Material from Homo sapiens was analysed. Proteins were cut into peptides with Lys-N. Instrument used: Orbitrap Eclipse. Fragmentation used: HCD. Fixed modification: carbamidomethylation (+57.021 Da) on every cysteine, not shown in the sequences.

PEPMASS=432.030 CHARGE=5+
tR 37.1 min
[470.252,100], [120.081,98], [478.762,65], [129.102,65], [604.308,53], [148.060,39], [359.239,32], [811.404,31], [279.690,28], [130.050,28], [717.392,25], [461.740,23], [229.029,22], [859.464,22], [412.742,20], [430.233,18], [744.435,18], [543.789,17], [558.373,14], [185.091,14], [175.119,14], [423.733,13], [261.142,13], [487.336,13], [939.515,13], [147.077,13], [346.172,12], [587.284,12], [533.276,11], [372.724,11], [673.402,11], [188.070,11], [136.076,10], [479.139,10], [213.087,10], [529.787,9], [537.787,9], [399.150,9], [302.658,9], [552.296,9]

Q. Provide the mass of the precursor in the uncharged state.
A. The value is 2155.114 Da, the product of (m/z − 1.00728) and 5.

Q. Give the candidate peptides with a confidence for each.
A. KGTVRPANDFNPDADAKALR (0.99)

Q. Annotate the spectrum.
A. 120.081 = immonium F, 175.119 = y1, 185.091 = internal PD-CO, 213.087 = internal PD, 279.690 = y5 2+, 359.239 = y3, 372.724 = y7 2+, 399.150 = internal PDAD, 412.742 = b8 2+, 430.233 = y8 2+, 461.740 = b9-NH3 2+, 470.252 = b9 2+, 478.762 = y9 2+, 487.336 = y4, 543.789 = b10 2+, 558.373 = y5, 673.402 = y6, 744.435 = y7, 859.464 = y8, 939.515 = b9

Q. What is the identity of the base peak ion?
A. That's b9 2+ at m/z 470.252, in other words the first 9 residues (KGTVRPAND), charge 2+.